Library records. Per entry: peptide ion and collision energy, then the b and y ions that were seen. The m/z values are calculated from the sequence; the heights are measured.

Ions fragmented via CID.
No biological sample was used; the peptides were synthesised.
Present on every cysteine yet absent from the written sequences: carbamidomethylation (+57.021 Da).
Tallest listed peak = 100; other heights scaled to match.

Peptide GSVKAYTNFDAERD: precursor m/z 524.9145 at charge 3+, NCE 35
210.098; 1 y3++
222.134; 1 b5++
244.129; 2 b3
245.616; 4 y4++
290.146; 7 y2
303.130; 5 y5++
303.666; 2 b6++
354.190; 3 b7++
372.224; 5 b4
376.664; 30 y6++
411.211; 16 b8++
419.188; 45 y3
433.686; 11 y7++
443.261; 7 b5
484.209; 5 y8++
484.745; 66 b9++
490.226; 74 y4
542.259; 28 b10++
577.777; 22 b11++
601.260; 4 y10++
605.253; 100 y5
606.325; 46 b6
642.299; 6 b12++
665.307; 6 y11++
707.372; 13 b7
714.841; 4 y12++
720.349; 28 b13++
752.321; 16 y6
758.357; 1 y13++
821.415; 41 b8
866.364; 2 y7
967.412; 1 y8
968.484; 3 b9
1083.510; 1 b10
1154.548; 1 b11

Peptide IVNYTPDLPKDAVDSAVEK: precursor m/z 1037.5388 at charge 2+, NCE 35
327.203; 5 b3
375.224; 3 y3
446.261; 2 y4
467.230; 1 y9++
490.266; 4 b4
531.277; 1 y10++
533.293; 25 y5
571.316; 1 b10++
591.314; 13 b5
636.346; 3 y12++
648.320; 7 y6
664.348; 1 b12++
688.366; 2 b6
742.386; 24 y14++
747.388; 4 y7
771.396; 1 b14++
792.909; 6 y15++
803.393; 6 b7
818.425; 15 y8
850.430; 2 b16++
874.441; 11 y16++
916.477; 7 b8
931.463; 32 y17++
933.452; 10 y9
964.486; 3 b18++
1013.530; 2 b9
1061.547; 3 y10
1141.625; 2 b10
1158.600; 50 y11
1256.652; 8 b11
1271.684; 29 y12
1327.689; 2 b12
1386.711; 4 y13
1426.758; 5 b13
1483.764; 100 y14
1541.785; 21 b14
1584.812; 15 y15
1628.817; 1 b15
1699.854; 2 b16
1747.875; 2 y16
1798.922; 4 b17
1861.918; 1 y17
1927.965; 1 b18

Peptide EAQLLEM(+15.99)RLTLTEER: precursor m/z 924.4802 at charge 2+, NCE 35
304.162; 54 y2
329.146; 8 b3
433.204; 10 y3
442.230; 4 b4
509.288; 3 y8++
534.252; 16 y4
550.792; 59 b9++
555.314; 6 b5
582.806; 54 y9++
601.316; 3 b10++
647.327; 20 y10++
647.336; 20 y5
657.858; 3 b11++
684.356; 10 b6
703.869; 4 y11++
708.382; 2 b12++
748.384; 18 y6
760.411; 11 y12++
824.440; 7 y13++
831.392; 5 b7
837.424; 7 b14++
859.959; 100 y14++
861.468; 48 y7
987.493; 13 b8
1017.569; 4 y8
1100.577; 9 b9
1164.604; 20 y9
1201.625; 13 b10
1293.647; 1 y10
1314.709; 21 b11
1415.756; 3 b12
1544.799; 62 b13
1647.873; 1 y13
1673.841; 31 b14

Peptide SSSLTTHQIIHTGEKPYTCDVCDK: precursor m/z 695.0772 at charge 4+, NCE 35
261.123; 1 y4++
262.103; 4 b3
262.140; 4 y2
375.187; 3 b4
398.652; 2 y6++
421.704; 1 b8++
422.170; 4 y3
429.190; 1 y10+++
436.230; 2 b12+++
449.176; 1 y7++
455.237; 2 b13+++
472.204; 1 y11+++
476.235; 3 b5
478.246; 3 b9++
491.211; 1 y12+++
498.251; 2 b14+++
521.239; 16 y4
540.950; 3 b15+++
570.580; 23 y14+++
573.300; 4 b16+++
579.234; 12 y9++
603.317; 20 b11++
608.275; 7 y15+++
627.655; 5 b17+++
636.266; 6 y5
643.281; 12 y10++
645.969; 9 y16+++
653.841; 12 b12++
661.337; 6 b18+++
688.656; 4 y17+++
707.802; 1 y11++
714.342; 4 b7
714.681; 4 b19+++
734.342; 39 y18+++
736.313; 13 y12++
746.873; 8 b14++
753.023; 20 b20+++
768.025; 28 y19+++
786.046; 2 b21+++
786.837; 43 y13++
796.296; 25 y6
801.707; 100 y20+++
810.921; 6 b15++
839.390; 26 b22+++
839.402; 26 y21+++
842.400; 5 b8
855.367; 33 y14++
859.447; 3 b16++
868.412; 60 y22+++
877.732; 19 b23+++
897.344; 19 y7
897.423; 19 y23+++
911.909; 13 y15++
940.979; 6 b17++
955.484; 11 b9
968.451; 4 y16++
991.503; 1 b18++
1032.480; 7 y17++
1060.407; 2 y8
1068.568; 12 b10
1071.518; 2 b19++
1129.031; 2 b20++
1151.533; 1 y19++
1157.460; 13 y9
1178.566; 3 b21++
1202.057; 1 y20++
1205.627; 1 b11
1285.555; 1 y10
1302.115; 1 y22++
1414.598; 1 y11
1471.619; 1 y12
1572.667; 1 y13

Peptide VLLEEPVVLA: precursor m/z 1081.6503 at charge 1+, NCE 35
302.207; 1 y3
326.244; 1 b3
401.276; 1 y4
455.286; 2 b4
498.329; 21 y5
584.329; 6 b5
627.371; 4 y6
681.382; 3 b6
756.414; 1 y7
780.450; 20 b7
869.498; 3 y8
879.519; 99 b8
982.582; 1 y9
992.603; 100 b9

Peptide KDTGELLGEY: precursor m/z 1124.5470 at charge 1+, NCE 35
345.177; 1 b3
368.145; 1 y3
402.198; 1 b4
481.229; 1 y4
531.241; 10 b5
594.313; 2 y5
644.325; 21 b6
723.356; 1 y6
757.409; 60 b7
780.377; 1 y7
814.430; 17 b8
881.425; 6 y8
943.473; 100 b9
996.452; 3 y9

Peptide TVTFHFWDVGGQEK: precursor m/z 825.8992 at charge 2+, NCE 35
276.155; 2 y2
302.171; 2 b3
366.680; 1 y7++
404.214; 1 y3
449.239; 1 b4
460.227; 2 b7++
461.235; 7 y4
518.257; 23 y5
533.254; 3 y9++
567.274; 1 b9++
586.298; 20 b5
601.783; 34 y10++
617.325; 75 y6
624.296; 3 b11++
675.317; 18 y11++
688.325; 6 b12++
725.841; 73 y12++
732.352; 34 y7
733.367; 33 b6
752.846; 2 b13++
775.375; 3 y13++
918.432; 68 y8
919.446; 25 b7
1034.473; 64 b8
1065.500; 100 y9
1133.542; 22 b9
1190.563; 8 b10
1202.559; 54 y10
1247.584; 5 b11
1349.627; 11 y11
1375.643; 8 b12
1450.675; 11 y12
1504.686; 10 b13

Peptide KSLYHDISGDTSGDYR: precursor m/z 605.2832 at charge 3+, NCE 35
175.119; 1 y1
216.134; 1 b2
227.108; 1 y3++
246.644; 1 b4++
299.135; 1 y5++
315.174; 1 b5++
329.218; 1 b3
338.182; 70 y2
349.659; 1 y6++
372.687; 14 b6++
407.172; 2 y7++
429.229; 21 b7++
435.683; 1 y8++
453.209; 3 y3
472.745; 10 b8++
479.199; 1 y9++
492.282; 7 b4
501.256; 8 b9++
510.231; 14 y4
535.741; 3 y10++
558.770; 20 b10++
597.263; 17 y5
609.293; 1 b11++
629.341; 5 b5
652.810; 12 b12++
661.784; 7 y12++
681.320; 3 b13++
698.310; 19 y6
738.834; 100 b14++
743.316; 3 y13++
744.367; 11 b6
799.858; 3 y14++
813.337; 7 y7
820.365; 2 b15++
843.374; 39 y15++
857.452; 6 b7
870.359; 15 y8
944.484; 2 b8
957.391; 26 y9
1001.505; 1 b9
1070.475; 3 y10
1116.532; 3 b10
1185.502; 2 y11
1217.580; 1 b11
1322.561; 1 y12
1485.624; 1 y13